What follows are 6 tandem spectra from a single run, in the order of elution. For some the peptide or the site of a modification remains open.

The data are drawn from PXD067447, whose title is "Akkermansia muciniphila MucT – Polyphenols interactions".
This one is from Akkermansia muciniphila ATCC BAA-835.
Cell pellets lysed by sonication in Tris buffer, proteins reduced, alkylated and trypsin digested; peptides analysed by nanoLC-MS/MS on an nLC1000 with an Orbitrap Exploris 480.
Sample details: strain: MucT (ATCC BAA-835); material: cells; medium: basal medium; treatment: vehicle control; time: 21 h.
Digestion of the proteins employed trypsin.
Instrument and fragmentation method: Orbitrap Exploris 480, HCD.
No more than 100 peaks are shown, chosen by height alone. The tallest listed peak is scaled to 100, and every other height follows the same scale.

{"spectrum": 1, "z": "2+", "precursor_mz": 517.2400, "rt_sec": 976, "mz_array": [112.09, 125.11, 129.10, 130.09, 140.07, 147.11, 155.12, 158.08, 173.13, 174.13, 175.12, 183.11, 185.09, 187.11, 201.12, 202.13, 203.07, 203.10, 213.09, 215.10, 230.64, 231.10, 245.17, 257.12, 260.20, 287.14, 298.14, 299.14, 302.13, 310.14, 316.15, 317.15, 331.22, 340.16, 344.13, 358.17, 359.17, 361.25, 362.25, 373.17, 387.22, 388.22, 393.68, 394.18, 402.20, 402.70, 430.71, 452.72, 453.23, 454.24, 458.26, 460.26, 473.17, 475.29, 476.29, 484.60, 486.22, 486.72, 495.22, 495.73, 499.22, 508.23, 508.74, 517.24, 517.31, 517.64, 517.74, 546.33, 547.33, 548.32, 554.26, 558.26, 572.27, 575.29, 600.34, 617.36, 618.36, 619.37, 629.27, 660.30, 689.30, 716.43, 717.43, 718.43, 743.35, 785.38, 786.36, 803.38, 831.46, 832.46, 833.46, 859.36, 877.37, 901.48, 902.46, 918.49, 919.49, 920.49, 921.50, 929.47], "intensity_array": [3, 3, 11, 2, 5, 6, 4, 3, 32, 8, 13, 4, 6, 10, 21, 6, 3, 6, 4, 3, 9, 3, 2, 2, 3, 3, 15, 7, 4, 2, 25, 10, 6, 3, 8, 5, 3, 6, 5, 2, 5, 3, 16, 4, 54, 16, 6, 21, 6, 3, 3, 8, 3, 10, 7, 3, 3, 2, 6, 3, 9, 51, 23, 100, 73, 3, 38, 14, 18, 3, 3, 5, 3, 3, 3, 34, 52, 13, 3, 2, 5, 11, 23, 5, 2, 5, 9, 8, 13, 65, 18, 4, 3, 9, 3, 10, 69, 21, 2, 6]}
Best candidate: no confident match
A peptide near this m/z would explain some peaks: LSDVAANTLK, charge 2, m/z 516.29; its peaks: y1 147.11 | b2 201.12 | y2 260.20 | b3 316.15 | y3 361.25 | y4 475.29 | y5 546.33 | y6 617.36 | y7 716.43 | y8 831.46 | y9 918.49

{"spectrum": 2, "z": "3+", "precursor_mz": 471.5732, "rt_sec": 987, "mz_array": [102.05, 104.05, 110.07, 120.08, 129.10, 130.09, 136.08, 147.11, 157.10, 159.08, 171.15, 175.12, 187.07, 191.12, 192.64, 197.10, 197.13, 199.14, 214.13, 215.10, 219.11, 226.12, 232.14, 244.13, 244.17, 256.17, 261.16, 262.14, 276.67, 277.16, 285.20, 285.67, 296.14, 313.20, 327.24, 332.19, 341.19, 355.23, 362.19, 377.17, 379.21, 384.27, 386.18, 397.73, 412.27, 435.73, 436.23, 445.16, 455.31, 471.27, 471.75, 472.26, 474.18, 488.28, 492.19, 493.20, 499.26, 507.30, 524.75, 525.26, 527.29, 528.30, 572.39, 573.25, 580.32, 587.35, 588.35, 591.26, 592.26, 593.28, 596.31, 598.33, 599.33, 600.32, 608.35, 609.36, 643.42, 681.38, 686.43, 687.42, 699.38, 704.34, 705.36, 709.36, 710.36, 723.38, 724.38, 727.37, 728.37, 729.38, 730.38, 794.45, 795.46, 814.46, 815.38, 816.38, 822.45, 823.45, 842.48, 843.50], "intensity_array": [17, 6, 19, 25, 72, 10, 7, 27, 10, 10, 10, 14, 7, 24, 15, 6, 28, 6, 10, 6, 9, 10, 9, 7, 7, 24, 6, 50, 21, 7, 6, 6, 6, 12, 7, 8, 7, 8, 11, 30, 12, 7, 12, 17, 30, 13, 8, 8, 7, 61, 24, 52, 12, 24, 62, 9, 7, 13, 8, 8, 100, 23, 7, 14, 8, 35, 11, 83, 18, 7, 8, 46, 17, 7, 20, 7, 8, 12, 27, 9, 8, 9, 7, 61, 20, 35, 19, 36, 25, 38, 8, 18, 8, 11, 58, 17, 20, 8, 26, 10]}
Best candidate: none found
A peptide near this m/z would explain some peaks: VGVVVGVANK, charge 2, m/z 471.29; its peaks: y1 147.11 | b2 157.10 | b3 256.17 | y2 261.16 | y3 332.19 | b4 355.23 | y5 488.28 | y6 587.35

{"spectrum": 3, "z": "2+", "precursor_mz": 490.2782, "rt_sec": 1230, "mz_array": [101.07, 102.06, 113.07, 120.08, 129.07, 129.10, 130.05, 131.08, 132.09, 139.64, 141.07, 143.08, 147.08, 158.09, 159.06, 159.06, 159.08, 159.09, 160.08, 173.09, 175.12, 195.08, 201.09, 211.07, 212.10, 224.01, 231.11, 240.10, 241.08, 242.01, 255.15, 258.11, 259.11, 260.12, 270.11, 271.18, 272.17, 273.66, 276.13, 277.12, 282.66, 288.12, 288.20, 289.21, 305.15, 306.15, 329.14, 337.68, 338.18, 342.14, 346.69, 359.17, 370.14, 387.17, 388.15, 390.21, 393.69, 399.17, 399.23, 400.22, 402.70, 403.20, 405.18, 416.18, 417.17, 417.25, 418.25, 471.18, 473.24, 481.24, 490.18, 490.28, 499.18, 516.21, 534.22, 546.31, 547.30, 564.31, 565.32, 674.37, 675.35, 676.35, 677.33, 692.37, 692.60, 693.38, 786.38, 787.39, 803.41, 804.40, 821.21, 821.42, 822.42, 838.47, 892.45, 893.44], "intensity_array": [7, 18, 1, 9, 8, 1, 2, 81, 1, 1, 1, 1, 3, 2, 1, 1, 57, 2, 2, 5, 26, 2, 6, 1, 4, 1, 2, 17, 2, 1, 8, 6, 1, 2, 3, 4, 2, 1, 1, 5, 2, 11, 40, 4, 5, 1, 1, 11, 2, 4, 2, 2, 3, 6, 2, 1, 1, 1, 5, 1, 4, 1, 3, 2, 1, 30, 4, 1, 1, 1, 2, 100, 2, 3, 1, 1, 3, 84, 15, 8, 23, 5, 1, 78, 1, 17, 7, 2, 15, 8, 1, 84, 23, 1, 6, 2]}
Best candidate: unknown
A peptide near this m/z would explain some peaks: SAEQFEIR, charge 2, m/z 490.25; its peaks: b2 159.08 | y1 175.12 | b3 288.12 | y2 288.20 | b4 416.18 | y3 417.25 | y4 564.31 | y5 692.37 | y6 821.42 | y7 892.45

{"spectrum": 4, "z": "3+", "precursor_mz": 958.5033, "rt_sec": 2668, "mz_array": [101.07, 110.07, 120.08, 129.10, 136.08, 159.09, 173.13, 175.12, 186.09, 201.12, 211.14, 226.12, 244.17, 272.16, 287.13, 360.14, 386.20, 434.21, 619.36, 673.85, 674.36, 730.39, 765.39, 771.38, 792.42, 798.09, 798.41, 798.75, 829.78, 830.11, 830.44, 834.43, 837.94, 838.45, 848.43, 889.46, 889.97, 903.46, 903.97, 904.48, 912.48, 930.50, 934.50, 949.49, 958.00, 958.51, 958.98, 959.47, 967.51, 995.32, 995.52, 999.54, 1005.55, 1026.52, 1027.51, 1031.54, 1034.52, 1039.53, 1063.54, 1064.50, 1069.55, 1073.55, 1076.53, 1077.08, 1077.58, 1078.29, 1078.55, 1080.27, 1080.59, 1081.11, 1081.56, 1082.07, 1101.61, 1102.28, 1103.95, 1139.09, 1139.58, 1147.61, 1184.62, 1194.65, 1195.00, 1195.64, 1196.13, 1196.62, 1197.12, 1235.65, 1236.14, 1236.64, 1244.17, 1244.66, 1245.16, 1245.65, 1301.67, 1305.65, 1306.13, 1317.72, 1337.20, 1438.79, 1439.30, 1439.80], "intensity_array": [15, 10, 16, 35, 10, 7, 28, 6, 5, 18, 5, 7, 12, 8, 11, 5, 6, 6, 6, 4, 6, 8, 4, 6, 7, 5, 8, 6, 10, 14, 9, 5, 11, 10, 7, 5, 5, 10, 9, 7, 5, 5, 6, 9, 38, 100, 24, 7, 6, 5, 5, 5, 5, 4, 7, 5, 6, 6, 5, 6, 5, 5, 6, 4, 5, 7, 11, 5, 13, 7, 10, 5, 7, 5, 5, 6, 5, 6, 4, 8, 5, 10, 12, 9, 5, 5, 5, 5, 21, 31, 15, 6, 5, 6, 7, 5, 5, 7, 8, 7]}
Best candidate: none found

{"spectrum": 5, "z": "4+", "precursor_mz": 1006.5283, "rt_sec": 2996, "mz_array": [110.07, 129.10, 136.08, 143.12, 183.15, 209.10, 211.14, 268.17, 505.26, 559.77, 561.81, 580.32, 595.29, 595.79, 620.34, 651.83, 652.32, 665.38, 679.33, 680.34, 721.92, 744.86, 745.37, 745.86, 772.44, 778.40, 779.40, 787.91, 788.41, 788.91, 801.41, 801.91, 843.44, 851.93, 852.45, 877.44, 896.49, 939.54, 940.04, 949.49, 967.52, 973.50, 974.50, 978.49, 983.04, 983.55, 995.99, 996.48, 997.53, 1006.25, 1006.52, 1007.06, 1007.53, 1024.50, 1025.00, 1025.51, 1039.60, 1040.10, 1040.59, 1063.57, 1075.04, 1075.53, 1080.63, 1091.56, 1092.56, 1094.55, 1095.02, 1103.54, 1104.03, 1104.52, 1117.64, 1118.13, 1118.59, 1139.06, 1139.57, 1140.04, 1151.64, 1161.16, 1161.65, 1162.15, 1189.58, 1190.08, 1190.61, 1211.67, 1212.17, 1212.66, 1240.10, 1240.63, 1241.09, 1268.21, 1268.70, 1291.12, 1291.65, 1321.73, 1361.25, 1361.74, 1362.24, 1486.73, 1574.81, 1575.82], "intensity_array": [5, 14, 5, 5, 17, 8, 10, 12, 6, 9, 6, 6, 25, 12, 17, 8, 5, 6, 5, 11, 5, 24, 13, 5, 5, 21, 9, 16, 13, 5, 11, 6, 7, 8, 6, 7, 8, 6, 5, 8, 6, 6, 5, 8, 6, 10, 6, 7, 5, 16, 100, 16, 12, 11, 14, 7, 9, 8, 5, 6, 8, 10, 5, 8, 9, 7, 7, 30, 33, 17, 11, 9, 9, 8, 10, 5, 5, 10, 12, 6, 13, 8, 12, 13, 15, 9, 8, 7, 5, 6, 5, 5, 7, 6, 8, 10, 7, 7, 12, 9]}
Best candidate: unidentified
A peptide near this m/z would explain some peaks: AHYAVHVPGGEAIGELTSGVLSPSLMKGIALAYLPAAYAK, charge 4, m/z 1006.54; its peaks: b2 209.10 | y6 620.34 | b6 679.33 | b7 778.40 | y8 896.49 | y9 967.52 | b12 1189.58

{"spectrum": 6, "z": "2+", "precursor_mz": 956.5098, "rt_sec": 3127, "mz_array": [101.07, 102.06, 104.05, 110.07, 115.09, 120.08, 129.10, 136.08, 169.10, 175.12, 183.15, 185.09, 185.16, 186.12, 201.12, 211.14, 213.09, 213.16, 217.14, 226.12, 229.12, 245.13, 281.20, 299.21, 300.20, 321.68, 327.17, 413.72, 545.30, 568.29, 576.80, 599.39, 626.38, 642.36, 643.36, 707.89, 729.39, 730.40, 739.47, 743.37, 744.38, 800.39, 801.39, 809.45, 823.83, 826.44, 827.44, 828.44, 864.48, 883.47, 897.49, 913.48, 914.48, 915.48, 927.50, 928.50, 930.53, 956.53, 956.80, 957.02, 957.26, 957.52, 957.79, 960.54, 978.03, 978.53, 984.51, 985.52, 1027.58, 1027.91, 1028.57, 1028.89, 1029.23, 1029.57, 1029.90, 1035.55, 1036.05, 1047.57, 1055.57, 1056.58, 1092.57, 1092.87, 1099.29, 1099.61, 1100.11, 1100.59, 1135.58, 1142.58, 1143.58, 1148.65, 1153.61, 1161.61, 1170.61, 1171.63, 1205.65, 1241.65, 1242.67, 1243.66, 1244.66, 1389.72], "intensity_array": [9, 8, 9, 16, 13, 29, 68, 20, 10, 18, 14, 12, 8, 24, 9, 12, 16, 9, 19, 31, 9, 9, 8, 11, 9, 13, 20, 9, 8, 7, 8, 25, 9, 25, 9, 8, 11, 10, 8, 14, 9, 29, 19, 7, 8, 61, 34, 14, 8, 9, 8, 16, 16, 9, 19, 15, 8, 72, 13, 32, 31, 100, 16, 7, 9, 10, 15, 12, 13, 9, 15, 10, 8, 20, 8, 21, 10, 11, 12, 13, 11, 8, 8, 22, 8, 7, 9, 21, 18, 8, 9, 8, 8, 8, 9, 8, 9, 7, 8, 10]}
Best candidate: unassigned